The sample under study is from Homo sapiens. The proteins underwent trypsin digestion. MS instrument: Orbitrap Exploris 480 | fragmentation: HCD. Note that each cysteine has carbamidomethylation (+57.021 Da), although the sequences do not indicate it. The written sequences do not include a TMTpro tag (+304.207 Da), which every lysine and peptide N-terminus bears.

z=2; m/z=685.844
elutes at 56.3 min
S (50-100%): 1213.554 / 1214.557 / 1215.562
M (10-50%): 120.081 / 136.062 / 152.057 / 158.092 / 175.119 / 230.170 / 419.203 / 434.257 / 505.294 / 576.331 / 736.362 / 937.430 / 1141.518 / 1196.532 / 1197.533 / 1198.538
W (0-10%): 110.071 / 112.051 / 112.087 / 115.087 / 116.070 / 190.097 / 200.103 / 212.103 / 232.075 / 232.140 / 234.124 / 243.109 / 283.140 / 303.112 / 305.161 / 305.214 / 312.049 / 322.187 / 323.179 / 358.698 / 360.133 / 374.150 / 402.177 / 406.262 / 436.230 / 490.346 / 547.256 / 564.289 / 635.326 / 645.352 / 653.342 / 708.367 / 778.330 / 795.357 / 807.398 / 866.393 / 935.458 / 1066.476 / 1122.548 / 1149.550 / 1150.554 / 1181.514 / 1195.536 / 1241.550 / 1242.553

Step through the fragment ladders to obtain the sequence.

Since the precursor at m/z 685.844 has charge 2+, its neutral mass is 1369.673 Da.

From the C-terminus, the y series, with water plus one proton (19.018) as its origin:
y1 175.119: +156.101 = R
y2 322.187: +147.068 = F
y3 436.230: +114.043 = N
y4 564.289: +128.059 = Q
y5 635.326: +71.037 = A
y6 795.357: +160.031 = C(+57.02)
y7 866.393: +71.036 = A
y8 937.430: +71.037 = A
Gap between the last y ion and the whole peptide (MH+): 433.25 = E with the terminal +304.21

From the N-terminus, the b series, with one proton (1.007) as its origin:
b1 434.257: +433.250 = E with the terminal +304.21
b2 505.294: +71.037 = A
b3 576.331: +71.037 = A
b4 736.362: +160.031 = C(+57.02)
b5 807.398: +71.036 = A
b6 935.458: +128.060 = Q
Subtract the last b ion from the whole peptide (MH+, less water): 417.21 = an unassigned stretch

Record: peptide EAACAQNFR, matched; mass 1369.673 Da, calculated.

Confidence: very high
Identified fragments: 112.087: imm R-NH3, 120.081: imm F, 158.092: y1-NH3, 175.119: y1, 303.112: int. AAC, 305.161: y2-NH3, 305.214: whole tag, 322.187: y2, 360.133: int. CAQ, 374.150: int. AACA, 406.262: a1, 419.203: y3-NH3, 434.257: b1, 436.230: y3, 505.294: b2, 547.256: y4-NH3, 564.289: y4, 576.331: b3, 635.326: y5, 708.367: a4, 736.362: b4, 778.330: y6-NH3, 795.357: y6, 807.398: b5, 866.393: y7, 935.458: b6, 937.430: y8